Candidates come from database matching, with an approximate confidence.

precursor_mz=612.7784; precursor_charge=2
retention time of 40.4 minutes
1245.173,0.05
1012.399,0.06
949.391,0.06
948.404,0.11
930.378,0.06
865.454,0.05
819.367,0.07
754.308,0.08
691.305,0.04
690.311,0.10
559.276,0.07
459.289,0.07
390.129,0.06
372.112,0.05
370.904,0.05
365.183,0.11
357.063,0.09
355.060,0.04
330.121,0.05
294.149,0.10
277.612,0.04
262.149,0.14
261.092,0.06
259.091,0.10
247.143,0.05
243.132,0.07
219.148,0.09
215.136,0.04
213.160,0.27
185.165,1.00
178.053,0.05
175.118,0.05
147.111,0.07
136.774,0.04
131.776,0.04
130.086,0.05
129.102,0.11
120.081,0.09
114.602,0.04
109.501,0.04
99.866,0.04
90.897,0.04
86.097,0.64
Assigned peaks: y1 at 147.11; y2 at 294.15; y3 at 365.18; y6 at 754.31; y8 at 1012.40; b2 at 213.16; y1-H2O at 129.10; y1-NH3 at 130.09; y6-CH4SO at 690.31; a2 at 185.17; internal IE at 243.13; internal EE at 259.09; internal EM at 261.09; imm(L/I) at 86.10
Sequence: VIEEMEEAM(+15.99)K
Conf.: 98%
Lower-ranked matches: none
Molecular formula: C50H85N11O20S2
Mass error: +0.7 ppm
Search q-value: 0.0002
Protein: Translation initiation factor IF-2 (infB, Q97S57)
Residues: 845-854
Measured neutral mass: 1223.542 Da

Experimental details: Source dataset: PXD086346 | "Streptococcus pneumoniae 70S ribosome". This one is from Streptococcus pneumoniae TIGR4. Recorded for this sample: strain: TIGR4; material: purified 70S ribosome; extract: in-gel trypsin digest, three gel slices. Protease: trypsin. Data acquired on Q Exactive HF.